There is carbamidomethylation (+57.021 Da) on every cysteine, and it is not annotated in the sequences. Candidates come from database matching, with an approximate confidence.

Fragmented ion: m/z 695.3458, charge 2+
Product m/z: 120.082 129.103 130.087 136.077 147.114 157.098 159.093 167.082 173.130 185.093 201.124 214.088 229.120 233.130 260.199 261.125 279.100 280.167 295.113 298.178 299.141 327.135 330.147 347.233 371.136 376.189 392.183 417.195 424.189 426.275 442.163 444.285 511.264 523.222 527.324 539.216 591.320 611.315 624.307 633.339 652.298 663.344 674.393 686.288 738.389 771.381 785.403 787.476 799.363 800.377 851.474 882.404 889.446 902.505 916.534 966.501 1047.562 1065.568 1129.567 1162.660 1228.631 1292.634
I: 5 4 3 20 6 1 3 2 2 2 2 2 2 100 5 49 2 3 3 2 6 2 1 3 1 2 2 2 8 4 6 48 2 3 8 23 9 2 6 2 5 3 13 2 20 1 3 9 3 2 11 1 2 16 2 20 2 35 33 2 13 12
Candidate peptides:
#1 PYYDIFM[Oxidation]PSLK (tentative)
#2 PYYDLFM[Oxidation]PSLK (tentative)
Peaks accounted for, assuming the first:
120.08	immonium F
129.10	y(1)-H2O
130.09	y(1)-NH3
136.08	immonium Y
147.11	y(1)
157.10	int(PS-CO)
167.08	int(PS-H2O)
173.13	int(SL-CO)
185.09	int(PS)
201.12	int(SL)
229.12	int(DI)
233.13	a(2)
260.20	y(2)
261.13	b(2)
279.10	int(YD)
280.17	int(PSL-H2O)
295.11	int(FM[Oxidation])
298.18	int(PSL)
299.14	int(YY-CO)
327.14	int(YY)
347.23	y(3)
376.19	int(DIF)
392.18	int(YDI)
424.19	b(3)
426.28	y(4)-H2O
442.16	int(YYD)
444.29	y(4)
523.22	int(DIFM[Oxidation])
527.32	y(5)-CH4SO
539.22	b(4)
591.32	y(5)
624.31	a(5)
652.30	b(5)
663.34	parent-CH4SO++
674.39	y(6)-CH4SO
738.39	y(6)
787.48	y(7)-CH4SO
799.36	b(6)
851.47	y(7)
882.40	b(7)-CH4SO
902.51	y(8)-CH4SO
966.50	y(8)
1065.57	y(9)-CH4SO
1129.57	y(9)
1228.63	y(10)-CH4SO
1292.63	y(10)

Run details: Species sampled: Homo sapiens. Peptides were fragmented with HCD.